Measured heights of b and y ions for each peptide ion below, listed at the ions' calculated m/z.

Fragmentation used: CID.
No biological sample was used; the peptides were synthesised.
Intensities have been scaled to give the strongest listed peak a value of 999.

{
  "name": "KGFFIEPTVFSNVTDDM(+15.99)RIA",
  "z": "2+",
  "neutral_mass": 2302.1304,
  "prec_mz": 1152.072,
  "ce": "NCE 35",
  "mz": [480.261, 506.276, 593.345, 621.302, 722.387, 736.329, 791.383, 819.440, 837.377, 920.488, 936.445, 985.980, 1019.556, 1050.488, 1088.025, 1107.549, 1137.521, 1166.625, 1253.656, 1284.589, 1367.699, 1383.657, 1466.768, 1484.705, 1567.816, 1581.758, 1682.842, 1710.800, 1797.869, 1823.884, 1970.953],
  "int": [45, 227, 182, 136, 386, 45, 23, 45, 91, 45, 45, 45, 250, 136, 45, 227, 91, 68, 45, 295, 45, 68, 114, 45, 45, 999, 227, 250, 363, 68, 23],
  "label": ["b4", "y4", "b5", "y5", "b6", "y6", "y14^2", "b7", "y7", "b8", "y8", "y17^2", "b9", "y9", "y19^2", "b19^2", "y10", "b10", "b11", "y11", "b12", "y12", "b13", "y13", "b14", "y14", "b15", "y15", "b16", "y16", "y17"]
}

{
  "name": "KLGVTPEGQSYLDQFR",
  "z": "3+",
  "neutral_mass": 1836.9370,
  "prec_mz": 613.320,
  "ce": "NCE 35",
  "mz": [175.119, 242.186, 322.187, 339.682, 391.724, 398.276, 421.214, 450.246, 455.753, 464.730, 499.324, 528.759, 557.270, 565.273, 580.801, 596.377, 637.343, 670.318, 678.357, 694.856, 720.841, 725.419, 758.886, 782.441, 798.886, 832.420, 841.420, 855.428, 910.499, 928.452, 997.531, 1160.595],
  "int": [11, 11, 165, 77, 11, 461, 176, 154, 198, 252, 615, 44, 154, 977, 538, 55, 406, 307, 999, 198, 428, 132, 296, 88, 22, 220, 428, 33, 220, 329, 110, 44],
  "label": ["y1", "b2", "y2", "y5^2", "b8^2", "b4", "y6^2", "y3", "b9^2", "y7^2", "b5", "y8^2", "y9^2", "y4", "b11^2", "b6", "b12^2", "y11^2", "y5", "b13^2", "y12^2", "b7", "b14^2", "b8", "y14^2", "b15^2", "y6", "y15^2", "b9", "y7", "b10", "b11"]
}

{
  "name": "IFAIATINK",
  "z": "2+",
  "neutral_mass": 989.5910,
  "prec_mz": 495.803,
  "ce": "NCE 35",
  "mz": [261.156, 332.197, 374.240, 439.261, 445.281, 475.287, 516.318, 546.325, 617.366, 659.409, 730.450, 844.493, 877.514],
  "int": [350, 170, 30, 30, 130, 140, 60, 310, 30, 190, 999, 20, 70],
  "label": ["y2", "b3", "y3", "y8^2", "b4", "y4", "b5", "y5", "b6", "y6", "b7", "b8", "y8"]
}

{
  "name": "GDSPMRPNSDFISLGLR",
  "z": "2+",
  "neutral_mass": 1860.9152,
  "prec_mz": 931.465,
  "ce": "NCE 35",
  "mz": [805.493, 845.441, 1057.437, 1218.648],
  "int": [100, 999, 60, 50],
  "label": ["y7", "y15^2", "b10", "y11"]
}

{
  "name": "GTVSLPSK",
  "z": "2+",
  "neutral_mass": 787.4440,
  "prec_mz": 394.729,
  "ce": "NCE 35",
  "mz": [147.113, 159.076, 234.145, 258.145, 315.695, 331.198, 345.177, 366.219, 444.282, 458.261, 531.314, 555.314, 630.382, 642.346],
  "int": [10, 250, 10, 70, 420, 240, 120, 20, 210, 100, 999, 10, 859, 10],
  "label": ["y1", "b2", "y2", "b3", "y6^2", "y3", "b4", "y7^2", "y4", "b5", "y5", "b6", "y6", "b7"]
}

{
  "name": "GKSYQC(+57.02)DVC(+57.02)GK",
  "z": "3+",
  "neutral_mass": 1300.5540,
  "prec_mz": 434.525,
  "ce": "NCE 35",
  "mz": [137.081, 147.113, 186.124, 204.134, 232.120, 273.156, 282.642, 289.634, 362.658, 364.165, 369.649, 420.171, 463.233, 469.705, 515.210, 549.721, 558.726, 564.278, 578.260, 622.774, 724.308, 738.291, 839.335, 866.349, 938.404],
  "int": [10, 30, 210, 110, 70, 90, 340, 150, 569, 939, 569, 779, 549, 490, 130, 80, 779, 280, 999, 50, 50, 509, 80, 20, 20],
  "label": ["b3^2", "y1", "b2", "y2", "y4^2", "b3", "b5^2", "y5^2", "b6^2", "y3", "y6^2", "b7^2", "y4", "b8^2", "y8^2", "b9^2", "y9^2", "b5", "y5", "y10^2", "b6", "y6", "b7", "y7", "b8"]
}

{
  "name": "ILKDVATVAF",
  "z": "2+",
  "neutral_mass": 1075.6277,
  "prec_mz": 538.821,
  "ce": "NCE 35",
  "mz": [166.086, 227.175, 237.123, 285.186, 336.192, 355.270, 371.229, 420.763, 437.239, 456.282, 470.297, 482.279, 508.277, 569.366, 607.345, 640.403, 722.372, 741.451, 840.519, 850.467, 911.556, 963.551],
  "int": [300, 110, 320, 10, 80, 50, 30, 320, 180, 999, 40, 70, 230, 210, 30, 210, 40, 210, 539, 260, 509, 20],
  "label": ["y1", "b2", "y2", "b5^2", "y3", "b3", "b7^2", "b8^2", "y4", "b9^2", "b4", "y9^2", "y5", "b5", "y6", "b6", "y7", "b7", "b8", "y8", "b9", "y9"]
}

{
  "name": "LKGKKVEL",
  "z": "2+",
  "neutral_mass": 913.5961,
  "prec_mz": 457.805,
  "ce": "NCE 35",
  "mz": [242.186, 261.145, 327.737, 360.213, 392.258, 401.263, 427.303, 488.308, 555.398, 616.403, 654.466, 673.424, 783.509, 801.519],
  "int": [210, 10, 20, 10, 460, 759, 70, 70, 40, 30, 90, 999, 40, 60],
  "label": ["b2", "y2", "b6^2", "y3", "b7^2", "y7^2", "b4", "y4", "b5", "y5", "b6", "y6", "b7", "y7"]
}

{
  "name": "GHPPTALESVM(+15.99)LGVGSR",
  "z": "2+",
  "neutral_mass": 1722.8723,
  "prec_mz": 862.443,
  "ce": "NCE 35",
  "mz": [765.403, 834.450, 921.482, 1050.525, 1432.746, 1529.799],
  "int": [999, 20, 20, 10, 20, 50],
  "label": ["y15^2", "y8", "y9", "y10", "y14", "y15"]
}

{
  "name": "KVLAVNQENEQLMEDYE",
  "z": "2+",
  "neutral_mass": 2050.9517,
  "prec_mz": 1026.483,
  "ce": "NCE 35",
  "mz": [311.124, 341.255, 412.292, 426.151, 511.360, 555.193, 625.403, 627.328, 683.870, 686.234, 749.390, 753.462, 799.318, 813.911, 871.425, 882.504, 927.376, 952.957, 996.547, 1056.419, 1125.590, 1170.462, 1253.648, 1299.505, 1366.733, 1427.563, 1497.773, 1541.606, 1626.816, 1640.674, 1711.712, 1741.843, 1824.796],
  "int": [70, 60, 90, 60, 430, 200, 100, 30, 90, 350, 100, 160, 230, 130, 999, 280, 220, 769, 180, 50, 350, 120, 480, 90, 849, 70, 599, 250, 200, 70, 100, 100, 40],
  "label": ["y2", "b3", "b4", "y3", "b5", "y4", "b6", "b11^2", "b12^2", "y5", "b13^2", "b7", "y6", "b14^2", "b15^2", "b8", "y7", "b16^2", "b9", "y8", "b10", "y9", "b11", "y10", "b12", "y11", "b13", "y12", "b14", "y13", "y14", "b15", "y15"]
}

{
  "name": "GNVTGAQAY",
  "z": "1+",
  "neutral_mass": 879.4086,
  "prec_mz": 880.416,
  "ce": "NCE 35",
  "mz": [372.188, 381.177, 429.209, 452.214, 500.246, 509.235, 610.283, 628.305, 699.342, 709.352],
  "int": [20, 90, 60, 30, 110, 60, 340, 300, 999, 70],
  "label": ["b4", "y3", "b5", "y4", "b6", "y5", "y6", "b7", "b8", "y7"]
}

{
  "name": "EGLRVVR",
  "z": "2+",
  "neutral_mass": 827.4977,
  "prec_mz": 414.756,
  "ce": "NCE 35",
  "mz": [175.119, 265.182, 274.187, 321.724, 350.235, 373.256, 456.257, 555.325, 654.393],
  "int": [120, 60, 70, 10, 999, 80, 30, 20, 120],
  "label": ["y1", "y4^2", "y2", "y5^2", "y6^2", "y3", "b4", "b5", "b6"]
}

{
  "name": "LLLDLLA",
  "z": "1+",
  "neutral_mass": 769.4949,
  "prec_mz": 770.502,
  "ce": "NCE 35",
  "mz": [227.175, 340.259, 431.250, 455.286, 544.334, 568.370, 657.418, 681.455],
  "int": [10, 30, 20, 160, 80, 440, 280, 999],
  "label": ["b2", "b3", "y4", "b4", "y5", "b5", "y6", "b6"]
}